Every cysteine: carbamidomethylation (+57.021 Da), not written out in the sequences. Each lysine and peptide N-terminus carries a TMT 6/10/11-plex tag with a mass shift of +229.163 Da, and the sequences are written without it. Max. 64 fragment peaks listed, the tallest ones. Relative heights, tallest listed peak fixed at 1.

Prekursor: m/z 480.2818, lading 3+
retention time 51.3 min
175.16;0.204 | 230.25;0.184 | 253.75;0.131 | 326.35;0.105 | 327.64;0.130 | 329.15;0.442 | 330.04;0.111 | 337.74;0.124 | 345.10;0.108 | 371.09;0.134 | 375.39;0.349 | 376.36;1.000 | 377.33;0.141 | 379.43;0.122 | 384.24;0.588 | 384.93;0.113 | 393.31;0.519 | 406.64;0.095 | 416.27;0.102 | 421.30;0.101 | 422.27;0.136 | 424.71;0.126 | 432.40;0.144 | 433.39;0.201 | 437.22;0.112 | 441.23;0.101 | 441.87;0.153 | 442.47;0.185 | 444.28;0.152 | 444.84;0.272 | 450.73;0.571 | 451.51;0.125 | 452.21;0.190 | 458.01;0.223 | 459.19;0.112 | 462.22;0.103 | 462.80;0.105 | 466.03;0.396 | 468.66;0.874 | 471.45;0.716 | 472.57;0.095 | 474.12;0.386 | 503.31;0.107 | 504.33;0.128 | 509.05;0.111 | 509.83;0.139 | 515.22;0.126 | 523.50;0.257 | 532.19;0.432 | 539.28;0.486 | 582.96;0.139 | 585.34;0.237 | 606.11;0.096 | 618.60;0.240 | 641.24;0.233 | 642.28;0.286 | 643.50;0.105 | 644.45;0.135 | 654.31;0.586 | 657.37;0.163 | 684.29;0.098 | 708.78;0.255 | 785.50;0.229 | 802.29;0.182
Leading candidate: VINTQDYK (99%)
Modifications: only the fixed ones
Chemical formula: C59[13C]8H109N13[15N]2O19
Explained intensity: 34%
Observed mass: 1437.824 Da
Peaks accounted for: 329.15 is b1 or b4++, 376.36 is y1, 377.33 is y1 iso1, 384.24 is b5-H2O++, 393.31 is b5++, 450.73 is b6++, 532.19 is b7++, 539.28 is y2, 654.31 is y3, 657.37 is b4, 785.50 is b5

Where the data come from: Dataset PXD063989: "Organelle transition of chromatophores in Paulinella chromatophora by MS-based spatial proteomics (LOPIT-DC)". Species: Paulinella chromatophora. Spatial proteomics (LOPIT-DC) of the amoeba Paulinella chromatophora to map protein localisation, including the recently acquired photosynthetic chromatophore organelle. Four independent cultures were lysed and fractionated by differential ultracentrifugation into 10 fractions plus whole cell lysate, which were TMT-labelled and pooled per replicate. Sample details: material: cells; channels: 10 differential centrifugation fractions plus whole cell lysate. Protein cleavage by trypsin. Instrument: Orbitrap Fusion Lumos, CID. The fragment scans are low resolution (about ±0.5 m/z).